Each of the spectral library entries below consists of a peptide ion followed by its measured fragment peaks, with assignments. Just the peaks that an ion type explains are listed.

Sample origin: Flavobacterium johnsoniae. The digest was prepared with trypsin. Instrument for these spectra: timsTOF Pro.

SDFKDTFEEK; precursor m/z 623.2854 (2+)
1245.564  100 precursor
1043.519  24 y8
768.342  15 y6
896.433  11 y7
653.314  6 y5
841.369  3 b7
1099.461  2 b9
552.268  2 y4
970.419  2 b8
750.331  2 y6-H2O
694.308  2 b6
579.769  2 y9++
878.417  1 y7-H2O
258.141  1 y2-H2O
593.258  1 b5
Est. probability: 0.99

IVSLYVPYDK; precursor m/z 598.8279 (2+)
522.255  100 y4
984.508  95 y8
621.323  36 y5
784.392  19 y6
425.209  6 y3
282.182  5 b3-H2O
504.251  5 y4-H2O
376.152  4 PYD internal
Est. probability: 0.99

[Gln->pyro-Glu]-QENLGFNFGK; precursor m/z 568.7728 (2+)
669.335  100 y6
355.125  46 b3
612.313  21 y5
465.245  21 y4
782.418  19 y7
440.215  12 a4
351.203  10 y3
468.209  9 b4
525.231  9 b5
652.313  7 y6-NH3
508.206  6 b5-NH3
896.465  6 y8
241.081  5 b2
595.293  5 y5-NH3
319.141  5 GFN internal
448.223  3 y4-NH3
879.431  3 y8-NH3
769.314  2 b7-NH3
Est. probability: 0.99